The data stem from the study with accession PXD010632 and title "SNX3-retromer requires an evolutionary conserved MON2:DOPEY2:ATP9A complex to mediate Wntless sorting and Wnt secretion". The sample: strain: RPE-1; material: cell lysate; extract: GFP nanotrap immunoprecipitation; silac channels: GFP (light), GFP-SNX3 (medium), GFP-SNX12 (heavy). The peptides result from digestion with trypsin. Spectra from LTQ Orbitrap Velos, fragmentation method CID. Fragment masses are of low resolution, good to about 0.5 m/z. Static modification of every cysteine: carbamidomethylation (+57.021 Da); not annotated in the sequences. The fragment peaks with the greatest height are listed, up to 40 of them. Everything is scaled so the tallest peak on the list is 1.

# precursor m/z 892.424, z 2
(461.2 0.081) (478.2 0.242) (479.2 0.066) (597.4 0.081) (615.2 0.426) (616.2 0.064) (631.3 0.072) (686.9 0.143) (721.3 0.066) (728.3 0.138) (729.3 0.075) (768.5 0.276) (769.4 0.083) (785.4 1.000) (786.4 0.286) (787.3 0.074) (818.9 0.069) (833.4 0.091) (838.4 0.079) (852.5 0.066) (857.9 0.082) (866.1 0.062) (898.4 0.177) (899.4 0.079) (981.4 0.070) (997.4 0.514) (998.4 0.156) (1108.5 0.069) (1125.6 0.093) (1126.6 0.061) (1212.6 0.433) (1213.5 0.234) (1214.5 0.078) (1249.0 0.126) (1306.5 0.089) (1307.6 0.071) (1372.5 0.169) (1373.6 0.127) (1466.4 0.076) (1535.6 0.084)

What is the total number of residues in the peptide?
Its length is 14 residues.

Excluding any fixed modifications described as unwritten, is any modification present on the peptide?
Yes. To report: a heavy SILAC label on K14.

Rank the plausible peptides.
FTYCSQVLGLHCYK[+8.0142]
Posterior probability: 99%

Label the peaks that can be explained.
y3-NH3+ = 461.2 | y3+ = 478.2 | y3+ iso1 = 479.2 | y4+ = 615.2 | y4+ iso1 = 616.2 | a5+ = 631.3 | y11++ = 686.9 | y5+ = 728.3 | y5+ iso1 = 729.3 | y12++ = 768.5 | y6+ = 785.4 | y6+ iso1 = 786.4 | y13++ = 818.9 | y7+ = 898.4 | y7+ iso1 = 899.4 | b8-H2O+ = 981.4 | y8+ = 997.4 | y8+ iso1 = 998.4 | y9-NH3+ = 1108.5 | y9+ = 1125.6 | y9+ iso1 = 1126.6 | y10+ = 1212.6 | y10+ iso1 = 1213.5 | b11+ = 1306.5 | b11+ iso1 = 1307.6 | y11+ = 1372.5 | y11+ iso1 = 1373.6 | y12+ = 1535.6

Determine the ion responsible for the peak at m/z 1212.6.
Peak at m/z 1212.6, assigned y10+: the last 10 residues (SQVLGLHCYK), charge 1+.

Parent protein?
E3 ubiquitin/ISG15 ligase TRIM25 (TRIM25, Q14258), residues 495 to 508.

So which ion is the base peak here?
The identity of the m/z 785.4 peak is y6+: the last 6 residues (GLHCYK), charge 1+.

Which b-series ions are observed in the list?
b11.